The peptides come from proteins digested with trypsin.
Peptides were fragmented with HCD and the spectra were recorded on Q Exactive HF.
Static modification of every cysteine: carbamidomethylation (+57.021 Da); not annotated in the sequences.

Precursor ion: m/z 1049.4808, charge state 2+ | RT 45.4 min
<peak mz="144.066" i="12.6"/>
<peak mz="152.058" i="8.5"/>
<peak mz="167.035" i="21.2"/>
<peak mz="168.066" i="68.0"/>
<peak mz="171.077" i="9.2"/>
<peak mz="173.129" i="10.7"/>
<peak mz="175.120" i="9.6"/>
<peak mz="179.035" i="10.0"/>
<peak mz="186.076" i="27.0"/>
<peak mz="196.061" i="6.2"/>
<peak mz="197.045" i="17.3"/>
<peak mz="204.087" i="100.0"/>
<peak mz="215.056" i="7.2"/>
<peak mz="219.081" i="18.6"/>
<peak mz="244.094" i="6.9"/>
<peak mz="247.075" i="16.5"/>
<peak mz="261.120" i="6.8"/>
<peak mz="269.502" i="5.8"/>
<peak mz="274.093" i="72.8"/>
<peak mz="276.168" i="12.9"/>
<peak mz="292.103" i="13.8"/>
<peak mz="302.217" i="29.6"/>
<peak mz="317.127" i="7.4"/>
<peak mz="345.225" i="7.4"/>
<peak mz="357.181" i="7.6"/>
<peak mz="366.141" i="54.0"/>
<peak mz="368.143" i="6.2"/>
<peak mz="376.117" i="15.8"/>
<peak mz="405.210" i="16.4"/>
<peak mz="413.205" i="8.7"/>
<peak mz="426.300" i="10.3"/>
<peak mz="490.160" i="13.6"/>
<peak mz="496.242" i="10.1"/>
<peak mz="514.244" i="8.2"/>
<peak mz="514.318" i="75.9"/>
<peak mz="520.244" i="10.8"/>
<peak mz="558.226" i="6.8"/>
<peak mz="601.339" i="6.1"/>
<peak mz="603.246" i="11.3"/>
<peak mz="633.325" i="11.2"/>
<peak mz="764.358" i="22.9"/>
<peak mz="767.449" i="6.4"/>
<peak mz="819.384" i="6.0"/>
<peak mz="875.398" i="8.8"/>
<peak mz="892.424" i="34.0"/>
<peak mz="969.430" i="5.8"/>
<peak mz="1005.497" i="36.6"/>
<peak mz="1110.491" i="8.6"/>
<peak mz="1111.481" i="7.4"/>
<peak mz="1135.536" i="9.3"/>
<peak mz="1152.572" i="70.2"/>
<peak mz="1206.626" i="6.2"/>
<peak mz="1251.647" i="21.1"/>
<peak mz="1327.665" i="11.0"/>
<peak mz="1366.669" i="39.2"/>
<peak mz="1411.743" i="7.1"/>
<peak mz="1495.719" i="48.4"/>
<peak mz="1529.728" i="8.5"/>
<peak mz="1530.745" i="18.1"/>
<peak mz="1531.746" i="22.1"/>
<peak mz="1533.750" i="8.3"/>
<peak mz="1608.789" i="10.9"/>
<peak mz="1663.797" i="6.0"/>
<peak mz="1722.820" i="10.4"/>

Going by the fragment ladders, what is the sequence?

The precursor sits at m/z 1049.4808 with charge 2+, so the neutral mass is 2096.947 Da.

y ladder, starting at 19.018 for water plus a proton, read from the C-terminus:
y1 175.120: +156.102 = R
y2 276.168: +101.048 = T
y3 405.210: +129.042 = E
y4 520.244: +115.034 = D
y5 633.325: +113.081 = L/I
y6 764.358: +131.033 = M
y7 892.424: +128.066 = Q
y8 1005.497: +113.073 = L/I
y9 1152.572: +147.075 = F
y10 1251.647: +99.075 = V
y11 1366.669: +115.022 = D
y12 1495.719: +129.050 = E
y13 1608.789: +113.070 = L/I
y14 1722.820: +114.031 = N
Beyond the last y ion, up to the whole peptide (MH+): 375.13 = a gap that this step does not resolve

From a start of one proton (1.007), the b ions read from the N-terminal end:
b2 247.075: +246.068 = possibly D + M (order not shown)
b3 376.117: +129.042 = E
b4 490.160: +114.043 = N
b5 603.246: +113.086 = L/I

Sequence with mass gaps: [gap 246.068]ENLEDVFLQMLDETR. Any L could be I.

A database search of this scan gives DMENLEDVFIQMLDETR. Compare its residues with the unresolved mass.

DM accounts for the 246.068 gap (calc. 246.067).
Calculated mass 2096.939 Da; observed 2096.947 Da.

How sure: very strong
Matched peaks:
- y_1, 175.120
- a_2, 219.081
- b_2, 247.075
- y_2, 276.168
- b_3, 376.117
- y_3, 405.210
- b_4, 490.160
- y_4, 520.244
- b_5, 603.246
- y_5, 633.325
- y_6, 764.358
- y_7-NH3, 875.398
- y_7, 892.424
- y_8, 1005.497
- y_9-NH3, 1135.536
- y_9, 1152.572
- y_10, 1251.647
- y_11, 1366.669
- y_12, 1495.719
- y_13, 1608.789
- y_14, 1722.820